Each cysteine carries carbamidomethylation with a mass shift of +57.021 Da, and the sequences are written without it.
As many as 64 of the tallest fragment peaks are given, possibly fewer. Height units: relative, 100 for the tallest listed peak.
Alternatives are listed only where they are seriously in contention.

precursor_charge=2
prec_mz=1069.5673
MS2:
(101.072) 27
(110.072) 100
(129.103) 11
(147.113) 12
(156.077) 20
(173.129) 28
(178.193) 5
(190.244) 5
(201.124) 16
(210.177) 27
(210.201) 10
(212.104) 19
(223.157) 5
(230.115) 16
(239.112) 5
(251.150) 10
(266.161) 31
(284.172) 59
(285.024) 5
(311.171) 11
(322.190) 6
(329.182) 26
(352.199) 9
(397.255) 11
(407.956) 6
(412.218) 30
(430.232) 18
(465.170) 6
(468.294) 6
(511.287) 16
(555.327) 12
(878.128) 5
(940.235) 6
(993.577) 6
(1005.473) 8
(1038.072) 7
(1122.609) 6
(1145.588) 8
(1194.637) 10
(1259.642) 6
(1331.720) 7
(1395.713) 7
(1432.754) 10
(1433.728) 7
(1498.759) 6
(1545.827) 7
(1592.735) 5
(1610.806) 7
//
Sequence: TVQTVLTHLENTM[Oxidation]VSAIHK
Estimated confidence: secure
Alternatives: none in contention
Elemental formula: C92H156N26O30S
Error: -0.0 ppm
Share of listed intensity explained: 75%
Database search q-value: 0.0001
Protein: DNA-binding protein (PHG287, Q7WX55)
Position in protein: 69-87
Residues the ladder does not order: T1-V2, V5-T7, H8-L9, N11-V14
Labelled peaks: imm(H) (110.072); y2 (284.172); y2-H2O (266.161); b4-H2O (412.218); a2 (173.129); imm(Q) (101.072); b3 (329.182); int(QT-H2O) (212.104); b4 (430.232); int(QT) (230.115); b5-H2O (511.287); b2 (201.124); y5 (555.327); y1 (147.113); b3-H2O (311.171); y1-H2O (129.103); y3 (397.255); y13-CH4SO (1432.754); int(HL) (251.150); int(LTH) (352.199); y12 (1395.713); b9 (993.577); y4 (468.294); int(AIH) (322.190); b10 (1122.609); int(TH) (239.112); int(HL-CO) (223.157)

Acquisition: Source species: Cupriavidus necator H16. Sample conditions: strain: Re2058/pCB113 (derived from H16); material: promoter pull-down eluate from crude protein extract; medium: mineral salts medium with canola oil and urea; treatment: promoter DNA pull-down. Protein digestion was performed with trypsin. For these measurements the instrument was Q Exactive HF. The peak lists were processed by MaxQuant, which moves fragments of known charge to their 1+ m/z.